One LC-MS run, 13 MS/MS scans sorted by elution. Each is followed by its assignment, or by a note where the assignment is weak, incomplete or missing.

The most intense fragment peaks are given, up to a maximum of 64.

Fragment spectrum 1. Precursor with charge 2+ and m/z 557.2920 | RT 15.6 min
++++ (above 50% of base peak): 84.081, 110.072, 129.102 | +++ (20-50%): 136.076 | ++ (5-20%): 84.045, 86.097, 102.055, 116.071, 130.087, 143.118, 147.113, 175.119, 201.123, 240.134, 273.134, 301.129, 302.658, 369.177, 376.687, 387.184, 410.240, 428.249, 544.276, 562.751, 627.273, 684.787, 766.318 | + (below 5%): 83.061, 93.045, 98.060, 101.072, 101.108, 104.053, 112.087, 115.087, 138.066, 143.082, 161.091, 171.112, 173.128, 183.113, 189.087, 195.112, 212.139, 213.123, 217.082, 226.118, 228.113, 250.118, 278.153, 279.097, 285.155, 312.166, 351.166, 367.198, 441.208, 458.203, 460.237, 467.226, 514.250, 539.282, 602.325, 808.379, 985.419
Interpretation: unknown

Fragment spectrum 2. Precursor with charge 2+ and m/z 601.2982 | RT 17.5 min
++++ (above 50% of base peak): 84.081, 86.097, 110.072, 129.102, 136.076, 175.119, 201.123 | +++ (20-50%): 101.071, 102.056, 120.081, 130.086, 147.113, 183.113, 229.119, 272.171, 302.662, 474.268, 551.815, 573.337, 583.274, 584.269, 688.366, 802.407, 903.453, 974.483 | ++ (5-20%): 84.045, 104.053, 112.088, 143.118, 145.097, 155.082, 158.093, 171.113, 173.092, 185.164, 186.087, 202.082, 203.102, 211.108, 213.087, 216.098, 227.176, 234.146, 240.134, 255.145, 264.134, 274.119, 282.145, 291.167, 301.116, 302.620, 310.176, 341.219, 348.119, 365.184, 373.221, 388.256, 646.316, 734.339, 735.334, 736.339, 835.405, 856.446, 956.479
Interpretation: GLGGDGGDTVTPR
ID confidence: fairly confident
Also possible: n/a
Mass error: +7.0 ppm; Cleavages seen: 7 of 12; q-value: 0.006; Order not shown by the fragments: G1-L2, G3-D5, T9-V10
Fragment annotation: {"Imm-L/I": 86.097, "Imm-R-NH3": 112.088, "a2": 143.118, "y1-NH3": 158.093, "b2": 171.113, "y1": 175.119, "y2-NH3": 255.145, "y2": 272.171, "y3": 373.221, "y5": 573.337, "y6": 688.366, "y8": 802.407}

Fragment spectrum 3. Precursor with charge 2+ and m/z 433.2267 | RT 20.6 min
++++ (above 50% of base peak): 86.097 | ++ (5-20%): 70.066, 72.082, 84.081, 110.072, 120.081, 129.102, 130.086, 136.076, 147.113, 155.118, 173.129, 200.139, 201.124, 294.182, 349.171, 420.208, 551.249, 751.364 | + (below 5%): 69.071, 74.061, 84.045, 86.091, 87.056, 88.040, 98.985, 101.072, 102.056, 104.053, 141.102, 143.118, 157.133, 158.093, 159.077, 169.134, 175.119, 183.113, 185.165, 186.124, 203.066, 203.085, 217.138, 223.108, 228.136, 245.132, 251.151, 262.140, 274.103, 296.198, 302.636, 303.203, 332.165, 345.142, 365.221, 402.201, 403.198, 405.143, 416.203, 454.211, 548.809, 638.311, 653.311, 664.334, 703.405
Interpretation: ISIMASDK as its M+1 isotope
ID confidence: fairly confident
Also possible: n/a
Cleavages seen: 7 of 7; Order not shown by the fragments: none
Fragment annotation: {"Imm-K-NH3": 84.081, "Imm-L/I": 86.097, "Imm-D": 88.040, "Imm-M": 104.053, "y1-H2O": 129.102, "y1-NH3": 130.086, "y1": 147.113, "AS internal": 159.077, "a2": 173.129, "b2-H2O": 183.113, "b2": 201.124, "SD internal": 203.066, "MA internal": 203.085, "IM-CO internal": 217.138, "IM internal": 245.132, "y2": 262.140, "ASD internal": 274.103, "b3-H2O": 296.198, "SIM internal": 332.165, "y3": 349.171, "y4-H2O": 402.201, "SIMA internal": 403.198, "MASD internal": 405.143, "y4": 420.208, "y5": 551.249, "y6": 664.334, "y7": 751.364}

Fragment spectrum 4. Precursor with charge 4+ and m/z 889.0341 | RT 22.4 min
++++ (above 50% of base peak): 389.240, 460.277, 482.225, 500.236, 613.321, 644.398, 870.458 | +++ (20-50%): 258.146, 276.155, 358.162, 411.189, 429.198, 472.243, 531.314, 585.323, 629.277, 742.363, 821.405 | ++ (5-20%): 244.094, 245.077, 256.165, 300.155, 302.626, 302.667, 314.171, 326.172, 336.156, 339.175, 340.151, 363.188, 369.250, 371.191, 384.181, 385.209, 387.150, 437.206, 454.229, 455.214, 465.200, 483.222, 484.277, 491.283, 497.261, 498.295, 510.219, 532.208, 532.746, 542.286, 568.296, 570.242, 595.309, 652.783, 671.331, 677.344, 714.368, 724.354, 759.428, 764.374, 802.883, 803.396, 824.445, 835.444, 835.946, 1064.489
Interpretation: no confident match

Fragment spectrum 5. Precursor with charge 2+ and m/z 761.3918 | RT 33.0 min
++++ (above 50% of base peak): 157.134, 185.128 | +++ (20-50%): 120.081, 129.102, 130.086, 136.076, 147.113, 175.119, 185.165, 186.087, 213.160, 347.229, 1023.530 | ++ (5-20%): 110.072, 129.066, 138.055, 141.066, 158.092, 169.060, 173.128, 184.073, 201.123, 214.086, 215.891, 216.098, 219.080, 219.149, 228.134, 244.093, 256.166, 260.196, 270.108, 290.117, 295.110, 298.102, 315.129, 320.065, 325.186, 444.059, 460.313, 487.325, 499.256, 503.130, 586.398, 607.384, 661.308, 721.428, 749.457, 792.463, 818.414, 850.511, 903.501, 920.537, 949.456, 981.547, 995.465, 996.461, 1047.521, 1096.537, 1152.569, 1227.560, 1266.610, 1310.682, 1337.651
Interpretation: unidentified

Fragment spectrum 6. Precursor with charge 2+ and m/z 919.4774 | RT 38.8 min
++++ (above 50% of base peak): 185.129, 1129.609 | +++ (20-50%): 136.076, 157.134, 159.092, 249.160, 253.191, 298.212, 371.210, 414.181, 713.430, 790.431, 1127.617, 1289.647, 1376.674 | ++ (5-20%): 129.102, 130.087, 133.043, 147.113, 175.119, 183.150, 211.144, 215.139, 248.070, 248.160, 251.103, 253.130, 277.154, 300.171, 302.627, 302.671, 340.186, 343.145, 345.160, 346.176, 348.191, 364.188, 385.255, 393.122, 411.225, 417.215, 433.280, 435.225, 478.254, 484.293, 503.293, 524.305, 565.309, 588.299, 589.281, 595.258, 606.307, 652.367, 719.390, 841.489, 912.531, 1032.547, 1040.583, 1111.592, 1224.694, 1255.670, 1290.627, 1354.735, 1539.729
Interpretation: no peptide assigned

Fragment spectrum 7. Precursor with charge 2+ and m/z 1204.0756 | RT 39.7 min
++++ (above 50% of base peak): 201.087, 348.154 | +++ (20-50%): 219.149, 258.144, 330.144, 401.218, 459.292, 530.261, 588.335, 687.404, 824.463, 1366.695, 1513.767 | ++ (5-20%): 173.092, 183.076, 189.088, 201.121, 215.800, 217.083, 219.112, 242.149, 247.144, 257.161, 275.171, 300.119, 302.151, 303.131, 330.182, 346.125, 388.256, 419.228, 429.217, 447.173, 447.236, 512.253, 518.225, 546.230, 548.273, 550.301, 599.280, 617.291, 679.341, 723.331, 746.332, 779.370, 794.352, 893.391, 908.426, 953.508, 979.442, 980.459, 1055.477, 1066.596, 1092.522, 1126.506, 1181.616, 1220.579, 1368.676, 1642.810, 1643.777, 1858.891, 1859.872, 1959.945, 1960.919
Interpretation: not identified

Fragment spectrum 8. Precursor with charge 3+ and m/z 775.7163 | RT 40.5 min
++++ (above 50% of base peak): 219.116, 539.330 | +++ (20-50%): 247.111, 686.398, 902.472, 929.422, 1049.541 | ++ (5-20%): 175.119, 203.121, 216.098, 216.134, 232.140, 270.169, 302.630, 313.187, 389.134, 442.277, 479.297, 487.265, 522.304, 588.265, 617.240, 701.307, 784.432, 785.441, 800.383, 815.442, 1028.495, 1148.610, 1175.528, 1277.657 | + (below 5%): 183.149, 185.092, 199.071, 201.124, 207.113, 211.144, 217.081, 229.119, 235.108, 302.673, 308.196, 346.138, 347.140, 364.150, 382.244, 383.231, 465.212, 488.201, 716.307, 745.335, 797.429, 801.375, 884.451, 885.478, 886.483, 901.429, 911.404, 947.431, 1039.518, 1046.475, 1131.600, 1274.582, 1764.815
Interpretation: no reliable match

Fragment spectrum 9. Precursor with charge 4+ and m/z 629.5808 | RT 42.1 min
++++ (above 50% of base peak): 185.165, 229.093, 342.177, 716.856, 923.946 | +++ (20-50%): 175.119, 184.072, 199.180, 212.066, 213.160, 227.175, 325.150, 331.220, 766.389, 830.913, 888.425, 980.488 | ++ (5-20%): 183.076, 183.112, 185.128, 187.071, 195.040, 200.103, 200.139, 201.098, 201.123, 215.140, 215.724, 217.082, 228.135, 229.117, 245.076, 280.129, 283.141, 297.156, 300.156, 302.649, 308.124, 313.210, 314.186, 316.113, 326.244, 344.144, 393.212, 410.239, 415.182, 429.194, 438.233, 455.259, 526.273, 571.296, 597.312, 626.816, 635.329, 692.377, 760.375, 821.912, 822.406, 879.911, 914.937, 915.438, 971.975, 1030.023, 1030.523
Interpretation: unidentified

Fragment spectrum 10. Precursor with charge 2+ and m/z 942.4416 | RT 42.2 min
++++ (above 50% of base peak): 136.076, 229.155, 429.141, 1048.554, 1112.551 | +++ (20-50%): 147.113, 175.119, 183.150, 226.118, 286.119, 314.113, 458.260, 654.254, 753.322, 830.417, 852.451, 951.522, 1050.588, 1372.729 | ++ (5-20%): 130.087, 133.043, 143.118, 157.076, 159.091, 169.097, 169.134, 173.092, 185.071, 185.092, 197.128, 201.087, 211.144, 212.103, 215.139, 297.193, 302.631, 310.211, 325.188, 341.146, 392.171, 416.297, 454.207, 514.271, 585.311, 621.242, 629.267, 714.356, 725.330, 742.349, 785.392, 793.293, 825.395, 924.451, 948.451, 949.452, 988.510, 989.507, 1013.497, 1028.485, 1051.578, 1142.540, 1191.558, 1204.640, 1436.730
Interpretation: unidentified

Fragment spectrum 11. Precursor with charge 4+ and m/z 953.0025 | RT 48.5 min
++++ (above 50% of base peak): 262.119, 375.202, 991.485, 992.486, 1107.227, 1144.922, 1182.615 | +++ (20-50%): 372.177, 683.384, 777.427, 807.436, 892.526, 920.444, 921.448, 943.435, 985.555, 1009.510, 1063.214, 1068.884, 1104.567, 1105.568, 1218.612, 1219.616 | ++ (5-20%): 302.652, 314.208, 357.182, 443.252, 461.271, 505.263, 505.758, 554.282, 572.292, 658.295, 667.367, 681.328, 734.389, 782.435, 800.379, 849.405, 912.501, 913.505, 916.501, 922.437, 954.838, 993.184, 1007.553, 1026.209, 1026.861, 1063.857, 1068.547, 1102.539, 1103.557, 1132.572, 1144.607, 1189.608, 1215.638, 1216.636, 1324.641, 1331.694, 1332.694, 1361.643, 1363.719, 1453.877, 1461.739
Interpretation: unknown

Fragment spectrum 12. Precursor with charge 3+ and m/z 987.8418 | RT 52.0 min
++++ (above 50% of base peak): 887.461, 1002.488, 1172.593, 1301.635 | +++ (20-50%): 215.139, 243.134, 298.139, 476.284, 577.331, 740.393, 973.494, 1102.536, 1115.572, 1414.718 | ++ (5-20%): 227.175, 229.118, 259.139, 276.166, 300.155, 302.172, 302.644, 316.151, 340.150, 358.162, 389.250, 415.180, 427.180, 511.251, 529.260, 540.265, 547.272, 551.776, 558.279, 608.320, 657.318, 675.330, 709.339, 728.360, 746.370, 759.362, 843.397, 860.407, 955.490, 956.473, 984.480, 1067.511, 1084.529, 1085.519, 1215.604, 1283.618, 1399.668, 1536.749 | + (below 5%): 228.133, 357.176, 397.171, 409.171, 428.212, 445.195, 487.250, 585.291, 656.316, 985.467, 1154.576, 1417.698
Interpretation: none found

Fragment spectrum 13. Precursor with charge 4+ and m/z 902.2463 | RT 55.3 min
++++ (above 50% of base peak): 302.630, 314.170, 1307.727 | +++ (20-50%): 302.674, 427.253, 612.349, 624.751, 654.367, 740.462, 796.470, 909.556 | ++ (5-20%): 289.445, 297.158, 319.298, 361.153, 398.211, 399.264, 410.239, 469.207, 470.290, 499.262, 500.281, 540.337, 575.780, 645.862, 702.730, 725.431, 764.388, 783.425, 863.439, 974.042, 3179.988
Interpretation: no confident match

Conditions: The sample was prepared from Echinococcus multilocularis. The sample: material: metacestode vesicle tissue; method: nanoLC C18, Q Exactive, data-dependent label-free. Proteins were digested with trypsin. Fragmentation used: HCD.